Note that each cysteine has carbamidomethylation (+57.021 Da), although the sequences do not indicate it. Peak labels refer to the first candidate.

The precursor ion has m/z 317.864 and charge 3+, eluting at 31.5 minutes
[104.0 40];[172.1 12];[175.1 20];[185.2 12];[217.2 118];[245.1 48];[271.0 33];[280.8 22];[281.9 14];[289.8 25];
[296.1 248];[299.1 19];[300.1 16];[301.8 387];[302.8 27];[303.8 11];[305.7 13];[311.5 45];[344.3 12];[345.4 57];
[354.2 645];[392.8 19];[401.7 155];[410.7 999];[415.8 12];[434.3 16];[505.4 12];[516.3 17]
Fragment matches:
y6++: 354.2
y7++ +L: 410.7
b2 +ML: 245.1
y6-H2O++: 345.4
y7-H2O++: 401.7
a2: 217.2
ID: MLTTAIK[+8.0142]R[+10.0083], almost certain
Monoisotopic mass: 950.5702 Da
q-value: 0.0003
Protein: Small ribosomal subunit protein bS18 (rpsR, A6QE49)
Position in protein: 59-66
Organism: Staphylococcus aureus
Precursor neutral mass: 950.570 Da

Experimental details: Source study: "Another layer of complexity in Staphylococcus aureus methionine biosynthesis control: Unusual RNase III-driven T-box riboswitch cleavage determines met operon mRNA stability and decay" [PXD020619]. The sample is from Staphylococcus aureus subsp. aureus str. Newman. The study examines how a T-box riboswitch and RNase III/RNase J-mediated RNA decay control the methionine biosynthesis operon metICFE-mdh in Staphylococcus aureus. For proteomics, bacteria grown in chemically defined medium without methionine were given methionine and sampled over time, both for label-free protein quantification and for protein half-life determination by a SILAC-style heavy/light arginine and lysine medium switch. Digestion enzyme: trypsin. The peptide ions were fragmented by CID. MS2 resolution: low (0.5 m/z tolerance).